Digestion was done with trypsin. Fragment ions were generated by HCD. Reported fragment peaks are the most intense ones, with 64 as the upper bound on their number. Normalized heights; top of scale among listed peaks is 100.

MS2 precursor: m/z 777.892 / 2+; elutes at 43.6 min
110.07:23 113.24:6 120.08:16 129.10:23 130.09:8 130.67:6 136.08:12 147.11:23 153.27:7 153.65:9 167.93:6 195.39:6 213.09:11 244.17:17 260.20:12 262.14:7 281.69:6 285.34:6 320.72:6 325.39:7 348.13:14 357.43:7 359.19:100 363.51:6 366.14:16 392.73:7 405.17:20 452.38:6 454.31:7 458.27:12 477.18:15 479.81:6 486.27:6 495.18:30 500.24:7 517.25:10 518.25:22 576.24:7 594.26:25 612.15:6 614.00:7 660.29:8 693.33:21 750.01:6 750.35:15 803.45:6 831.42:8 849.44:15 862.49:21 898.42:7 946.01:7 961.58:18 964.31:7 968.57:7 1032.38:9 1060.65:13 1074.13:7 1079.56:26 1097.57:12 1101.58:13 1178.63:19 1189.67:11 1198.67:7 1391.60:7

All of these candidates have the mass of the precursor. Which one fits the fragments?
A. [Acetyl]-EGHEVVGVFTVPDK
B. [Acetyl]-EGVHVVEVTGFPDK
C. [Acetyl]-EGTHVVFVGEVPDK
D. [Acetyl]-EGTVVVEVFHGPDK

Chosen: A ([Acetyl]-EGHEVVGVFTVPDK). Matched b and y ion counts: 10 for A, 3 for B, 4 for C and 3 for D.

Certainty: 99%
Fragment assignments: y(3) (359.19), b(4) (495.18), b(5) (594.26), y(1)-H2O (129.10), y(1) (147.11), H immonium (110.07), b(6) (693.33), b(3) (366.14), F immonium (120.08), b(4)-H2O (477.18), b(7) (750.35), b(3)-H2O (348.13), y(4) (458.27), int PD (213.09), y(11) (1189.67), b(8)-H2O (831.42), y(1)-NH3 (130.09), y(2) (262.14), b(5)-H2O (576.24)